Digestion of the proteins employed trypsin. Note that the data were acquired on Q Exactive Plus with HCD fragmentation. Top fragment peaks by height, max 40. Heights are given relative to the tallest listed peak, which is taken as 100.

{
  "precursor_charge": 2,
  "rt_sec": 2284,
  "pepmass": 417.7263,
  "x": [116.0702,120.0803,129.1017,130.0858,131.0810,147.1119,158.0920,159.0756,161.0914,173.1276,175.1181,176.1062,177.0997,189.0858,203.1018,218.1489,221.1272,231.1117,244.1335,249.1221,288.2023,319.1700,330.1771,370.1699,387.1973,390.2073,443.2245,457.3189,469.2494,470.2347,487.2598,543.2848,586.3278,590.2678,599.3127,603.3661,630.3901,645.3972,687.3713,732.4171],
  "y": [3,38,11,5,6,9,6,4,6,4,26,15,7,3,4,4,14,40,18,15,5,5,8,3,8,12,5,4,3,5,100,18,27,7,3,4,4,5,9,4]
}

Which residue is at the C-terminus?
R = arginine.

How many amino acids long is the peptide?
8 residues.

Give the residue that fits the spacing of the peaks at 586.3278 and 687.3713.
They sit 101.0435 apart, and that matches threonine (T) (residue mass 101.0477).

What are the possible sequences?
FTVPAGSR
Match confidence: 99%
Other candidates: none found

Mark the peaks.
y1 175.1181; y3 319.1700; y4 390.2073; y5 487.2598; y5++ 244.1335; y6 586.3278; y7 687.3713; b2 249.1221; y1-NH3 158.0920; y5-H2O 469.2494; y5-NH3 470.2347; b2-H2O 231.1117; b3-H2O 330.1771; a2 221.1272; immonium F 120.0803

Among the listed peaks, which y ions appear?
y1, y3, y4, y5, y6 and y7.

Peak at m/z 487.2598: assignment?
Peak at m/z 487.2598, assigned y5: the last 5 residues (PAGSR), charge 1+.

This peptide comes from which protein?
Hemolysin-related protein (VC_0930, Q9KTH2), residues 611 to 618.

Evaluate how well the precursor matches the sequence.
theoretical_mz=417.7271; error=-1.8 ppm.